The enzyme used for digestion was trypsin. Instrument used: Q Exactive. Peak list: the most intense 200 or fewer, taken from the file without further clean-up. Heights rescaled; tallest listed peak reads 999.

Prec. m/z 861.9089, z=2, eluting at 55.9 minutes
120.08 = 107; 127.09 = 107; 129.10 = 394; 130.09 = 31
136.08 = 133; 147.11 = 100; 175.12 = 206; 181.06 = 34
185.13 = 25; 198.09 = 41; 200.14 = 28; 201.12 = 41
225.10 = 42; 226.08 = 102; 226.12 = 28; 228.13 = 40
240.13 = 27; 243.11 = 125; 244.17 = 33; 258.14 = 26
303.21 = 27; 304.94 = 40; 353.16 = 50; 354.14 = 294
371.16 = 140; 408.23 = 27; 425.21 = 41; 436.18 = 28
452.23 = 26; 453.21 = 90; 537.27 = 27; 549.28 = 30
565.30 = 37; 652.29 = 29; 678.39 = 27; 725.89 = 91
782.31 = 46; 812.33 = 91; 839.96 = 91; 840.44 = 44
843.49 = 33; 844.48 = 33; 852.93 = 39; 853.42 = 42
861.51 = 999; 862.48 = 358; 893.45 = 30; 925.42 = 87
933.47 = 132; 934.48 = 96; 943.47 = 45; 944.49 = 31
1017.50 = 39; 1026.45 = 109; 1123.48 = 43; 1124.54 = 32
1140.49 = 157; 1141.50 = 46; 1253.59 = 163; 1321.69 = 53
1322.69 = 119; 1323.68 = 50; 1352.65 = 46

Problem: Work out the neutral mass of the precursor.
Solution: 1721.803 Da, the result of (m/z minus 1.00728) times 2.

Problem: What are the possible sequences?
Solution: QNQVINTLC[Carbamidomethyl]DENFK (confidence 99%)

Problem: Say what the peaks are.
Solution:
129.10,y1-H2O
354.14,b3-NH3
1253.59,y10
1140.49,y9
371.16,b3
243.11,b2
1026.45,y8
120.08,immonium F
226.08,b2-NH3
147.11,y1
812.33,y6
453.21,b4-NH3
925.42,y7
353.16,b3-H2O
1141.50,y9+i
1352.65,y11
1123.48,y9-NH3
225.10,b2-H2O
228.13,internal-QV
565.30,b5-H2O
130.09,y1-NH3
652.29,y5
200.14,internal-QV-CO
537.27,y4
452.23,b4-H2O